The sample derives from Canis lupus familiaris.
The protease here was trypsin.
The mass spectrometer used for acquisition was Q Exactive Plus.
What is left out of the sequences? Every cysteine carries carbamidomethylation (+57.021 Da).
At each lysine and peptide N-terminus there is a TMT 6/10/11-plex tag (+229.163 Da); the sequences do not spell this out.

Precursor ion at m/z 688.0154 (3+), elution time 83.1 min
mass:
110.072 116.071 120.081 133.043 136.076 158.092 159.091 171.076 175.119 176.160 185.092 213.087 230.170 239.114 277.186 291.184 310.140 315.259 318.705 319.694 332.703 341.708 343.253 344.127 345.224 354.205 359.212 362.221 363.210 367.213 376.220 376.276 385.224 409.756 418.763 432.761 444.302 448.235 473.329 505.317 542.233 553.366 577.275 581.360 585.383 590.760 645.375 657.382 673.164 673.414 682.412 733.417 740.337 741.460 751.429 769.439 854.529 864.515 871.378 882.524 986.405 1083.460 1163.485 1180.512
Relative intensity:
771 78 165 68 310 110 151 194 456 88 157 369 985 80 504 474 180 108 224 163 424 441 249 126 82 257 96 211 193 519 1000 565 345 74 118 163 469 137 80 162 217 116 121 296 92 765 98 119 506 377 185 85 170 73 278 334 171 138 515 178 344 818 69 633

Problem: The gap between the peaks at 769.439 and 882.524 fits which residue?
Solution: The interval measures 113.085 and matches leucine or isoleucine (L/I), residue mass 113.084.

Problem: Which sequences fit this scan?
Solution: LTHTSLPPDMYECLR 0.99

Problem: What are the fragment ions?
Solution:
175.119  y1
448.235  y3
577.275  y4
740.337  y5
871.378  y6
986.405  y7
1083.460  y8
542.233  y8^2+
1180.512  y9
590.760  y9^2+
343.253  b1
444.302  b2
581.360  b3
291.184  b3^2+
682.412  b4
341.708  b4^2+
769.439  b5
385.224  b5^2+
882.524  b6
158.092  y1-NH3
1163.485  y9-NH3
332.703  b4-H2O^2+
751.429  b5-H2O
376.220  b5-H2O^2+
864.515  b6-H2O
432.761  b6-H2O^2+
315.259  a1
553.366  a3
854.529  a6
185.092  int(PD-CO)
213.087  int(PD)
239.114  int(TH)
310.140  int(PPD)
344.127  int(PDM)
110.072  immonium H
133.043  immonium C(cam)
136.076  immonium Y
230.170  cleaved tag

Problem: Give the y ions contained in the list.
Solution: y1, y3, y4, y5, y6, y7, y8 and y9.

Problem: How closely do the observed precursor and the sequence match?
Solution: Calculated m/z 688.0148 implies an error of +0.8 ppm.

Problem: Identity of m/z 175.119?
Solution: Assignment for m/z 175.119: y1, i.e. the last residue (R), charge 1+.